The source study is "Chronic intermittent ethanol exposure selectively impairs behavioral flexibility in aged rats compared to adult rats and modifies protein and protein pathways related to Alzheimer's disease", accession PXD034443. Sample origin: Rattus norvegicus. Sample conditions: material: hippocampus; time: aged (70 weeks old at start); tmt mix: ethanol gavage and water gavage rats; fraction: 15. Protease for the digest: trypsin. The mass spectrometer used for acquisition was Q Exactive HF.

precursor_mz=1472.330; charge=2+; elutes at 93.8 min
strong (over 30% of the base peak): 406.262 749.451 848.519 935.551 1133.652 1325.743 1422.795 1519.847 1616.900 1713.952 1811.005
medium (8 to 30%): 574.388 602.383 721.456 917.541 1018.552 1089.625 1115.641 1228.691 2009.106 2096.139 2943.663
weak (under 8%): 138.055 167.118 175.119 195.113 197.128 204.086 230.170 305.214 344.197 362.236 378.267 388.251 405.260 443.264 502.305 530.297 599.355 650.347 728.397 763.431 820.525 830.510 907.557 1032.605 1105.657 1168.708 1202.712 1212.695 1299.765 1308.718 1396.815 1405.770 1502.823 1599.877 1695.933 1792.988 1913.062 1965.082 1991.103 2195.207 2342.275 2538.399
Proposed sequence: [TMTpro]-TPVFVSPTPPPPPPPLPSALSTSSLR
Confidence: firm
Mods: a TMTpro tag on the N-terminus | Chemical formula: C131[13C]7H220N30[15N]2O38 | Bond coverage: 17 of 25 | From protein: Actin-binding protein WASF1 (Wasf1, Q5BJU7) | Stretches of unproven order: P2-V3, P15-L16, P17-A19, S21-L25
Ions assigned:
167.118 → int PP-28
175.119 → y1
195.113 → int PP
197.128 → int PV
305.214 → whole tag
344.197 → int PVF
378.267 → a1
406.262 → b1
443.264 → int PVFV
502.305 → int PPPPL
530.297 → int PVFVS
574.388 → a3
599.355 → int PPPPPL
602.383 → b3
650.347 → y6
721.456 → a4
749.451 → b4
763.431 → y7
820.525 → a5
830.510 → b5-18
848.519 → b5
907.557 → a6
917.541 → b6-18
935.551 → b6
1018.552 → y10
1032.605 → b7
1105.657 → a8
1115.641 → b8-18
1133.652 → b8
1212.695 → b9-18
1228.691 → y12
1308.718 → y13-17
1325.743 → y13
1405.770 → y14-17
1422.795 → y14
1502.823 → y15-17
1519.847 → y15
1599.877 → y16-17
1616.900 → y16
1695.933 → y17-18
1713.952 → y17
1792.988 → y18-18
1811.005 → y18
1991.103 → y20-18
2009.106 → y20
2096.139 → y21
2195.207 → y22
2342.275 → y23
2538.399 → y25
2943.663 → parent